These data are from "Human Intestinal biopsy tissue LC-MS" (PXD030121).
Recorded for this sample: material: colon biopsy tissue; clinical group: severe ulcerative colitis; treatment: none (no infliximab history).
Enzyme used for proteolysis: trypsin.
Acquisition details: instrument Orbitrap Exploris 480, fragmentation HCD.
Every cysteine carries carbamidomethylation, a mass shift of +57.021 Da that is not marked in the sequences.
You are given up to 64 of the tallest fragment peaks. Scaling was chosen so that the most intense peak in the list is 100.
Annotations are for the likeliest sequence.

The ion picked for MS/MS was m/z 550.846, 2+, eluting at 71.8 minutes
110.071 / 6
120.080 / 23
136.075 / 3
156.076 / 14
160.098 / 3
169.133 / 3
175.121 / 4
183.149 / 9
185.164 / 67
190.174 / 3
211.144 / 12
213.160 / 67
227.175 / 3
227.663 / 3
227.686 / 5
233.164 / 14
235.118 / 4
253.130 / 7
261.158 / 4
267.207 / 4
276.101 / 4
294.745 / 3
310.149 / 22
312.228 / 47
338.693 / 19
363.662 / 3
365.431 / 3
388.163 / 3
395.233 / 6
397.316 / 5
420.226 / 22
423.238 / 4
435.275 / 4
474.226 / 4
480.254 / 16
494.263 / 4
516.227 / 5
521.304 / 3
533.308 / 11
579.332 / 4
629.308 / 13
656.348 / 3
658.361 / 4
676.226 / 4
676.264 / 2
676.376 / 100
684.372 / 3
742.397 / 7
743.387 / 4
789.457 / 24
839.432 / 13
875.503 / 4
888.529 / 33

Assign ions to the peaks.
m/z 156.076: y1
m/z 253.130: y2
m/z 310.149: y3
m/z 423.238: y4
m/z 480.254: y5
m/z 579.332: y6
m/z 676.376: y7
m/z 338.693: y7^2+
m/z 789.457: y8
m/z 395.233: y8^2+
m/z 888.529: y9
m/z 213.160: b2
m/z 312.228: b3
m/z 235.118: y2-H2O
m/z 185.164: a2
m/z 183.149: int IP-CO
m/z 211.144: int IP
m/z 521.304: int PVGIGP
m/z 110.071: H immonium

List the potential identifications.
VIVIPVGIGPH (almost certain, 99%)

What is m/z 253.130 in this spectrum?
m/z: 253.130 | Ion: y2 | Description: the last 2 residues (PH), charge 1+